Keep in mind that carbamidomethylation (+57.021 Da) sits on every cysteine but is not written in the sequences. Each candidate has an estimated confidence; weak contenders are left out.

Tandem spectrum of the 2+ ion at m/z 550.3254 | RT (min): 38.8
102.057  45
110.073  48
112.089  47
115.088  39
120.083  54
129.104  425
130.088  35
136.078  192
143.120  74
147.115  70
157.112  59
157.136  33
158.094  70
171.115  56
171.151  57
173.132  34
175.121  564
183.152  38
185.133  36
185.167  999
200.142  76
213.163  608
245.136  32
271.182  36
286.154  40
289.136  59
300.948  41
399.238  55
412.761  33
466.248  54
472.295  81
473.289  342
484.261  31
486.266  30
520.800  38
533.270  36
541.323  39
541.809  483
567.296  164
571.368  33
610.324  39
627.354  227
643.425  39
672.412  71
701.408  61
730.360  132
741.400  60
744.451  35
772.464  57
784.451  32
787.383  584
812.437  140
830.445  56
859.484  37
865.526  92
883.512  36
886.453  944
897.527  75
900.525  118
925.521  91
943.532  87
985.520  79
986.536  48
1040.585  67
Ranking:
1) RLELDNAIR, 90%
Explained intensity: 30% | Bond coverage: 7 of 8 | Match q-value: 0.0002 | From protein: Ferredoxin--NADP reductase (RAK27_00045, A0AAW9JNY8) | Residues: 128-136 | Neutral mass: 1098.636 Da
Annotated peaks:
175.121: y1+
473.289: y4+
701.408: y6+
830.445: y7+
943.532: y8+
399.238: b3+
627.354: b5+
741.400: b6+
812.437: b7+
925.521: b8+
157.112: y1-H2O+
158.094: y1-NH3+
271.182: y2-NH3+
610.324: b5-NH3+
897.527: a8+
541.809: parent-NH3++
102.057: immonium E
112.089: immonium R-NH3
Probable second peptide in the scan: IVVGYTYQR/2 at m/z 549.81, with b2+ 213.163, y3+ 466.248, y4+ 567.296, y5+ 730.360, y6+ 787.383, y7+ 886.453, y8+ 985.520

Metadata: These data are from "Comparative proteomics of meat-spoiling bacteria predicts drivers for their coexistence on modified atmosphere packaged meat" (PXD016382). The proteins underwent trypsin digestion. These are HCD spectra acquired on Q Exactive HF-X.